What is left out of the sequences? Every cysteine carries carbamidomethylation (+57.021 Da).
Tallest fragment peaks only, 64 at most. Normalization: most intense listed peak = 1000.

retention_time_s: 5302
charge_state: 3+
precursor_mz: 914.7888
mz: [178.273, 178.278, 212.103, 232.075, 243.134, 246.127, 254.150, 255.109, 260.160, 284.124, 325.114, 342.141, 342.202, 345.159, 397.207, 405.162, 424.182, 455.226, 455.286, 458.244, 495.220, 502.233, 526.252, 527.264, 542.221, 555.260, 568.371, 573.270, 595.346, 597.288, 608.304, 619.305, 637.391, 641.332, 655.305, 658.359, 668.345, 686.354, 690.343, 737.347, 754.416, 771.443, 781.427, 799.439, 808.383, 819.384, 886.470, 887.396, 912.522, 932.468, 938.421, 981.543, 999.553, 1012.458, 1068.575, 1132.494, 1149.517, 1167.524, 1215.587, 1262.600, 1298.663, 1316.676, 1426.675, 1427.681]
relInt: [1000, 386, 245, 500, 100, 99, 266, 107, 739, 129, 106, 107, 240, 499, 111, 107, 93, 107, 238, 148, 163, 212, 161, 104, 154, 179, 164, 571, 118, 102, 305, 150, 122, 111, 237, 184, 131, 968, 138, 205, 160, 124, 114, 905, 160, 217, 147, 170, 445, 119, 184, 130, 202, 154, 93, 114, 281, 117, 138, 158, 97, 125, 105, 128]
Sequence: ACILDILLSSETPNPDAIEASNGTIQ
Assignment confidence: 0.99
Modifications: only the fixed ones
Molecular formula: C116H192N30O44S
Calculated monoisotopic mass: 2741.3429 Da
Backbone bonds with an ion: 15 of 25
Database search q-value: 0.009
Taxon: Saccharomyces cerevisiae
Precursor neutral mass: 2741.345 Da
Peptide ends: one end was not made by the enzyme
Residues whose order the peaks leave open: A1-C2, S10-T12, P13-N14, P15-A17, S21-T24, I25-Q26
Annotation: 260.160 y2, 619.305 y6, 690.343 y7, 819.384 y8, 932.468 y9, 1215.587 y12, 1426.675 y14, 232.075 b2, 345.159 b3, 458.244 b4, 573.270 b5, 686.354 b6, 799.439 b7, 912.522 b8, 999.553 b9, 1316.676 b12, 243.134 y2-NH3, 555.260 b5-H2O, 668.345 b6-H2O, 781.427 b7-H2O, 981.543 b9-H2O, 1068.575 b10-H2O, 1298.663 b12-H2O, 658.359 a6, 771.443 a7, 212.103 int PN, 284.124 int PDA, 342.202 int ILD, 397.207 int PDAI, 405.162 int SSET, 424.182 int PNPD, 455.286 int ILDI, 495.220 int PNPDA, 502.233 int CILD, 526.252 int PDAIE, 597.288 int PDAIEA, 608.304 int PNPDAI, 1427.681 y14 iso1

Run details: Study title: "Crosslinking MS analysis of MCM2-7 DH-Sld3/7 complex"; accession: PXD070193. Derived from Saccharomyces cerevisiae. Sample conditions: run type: fraction series; material: purified MCM2-7 double hexamer-Sld3/Sld7 protein complex; treatment: BS3 crosslinking; dose: 5 mM BS3; extract: tryptic peptides, size exclusion enriched crosslinked peptides; fraction: SEC fraction 6. Enzyme used for proteolysis: trypsin. Acquired on Orbitrap Fusion Lumos.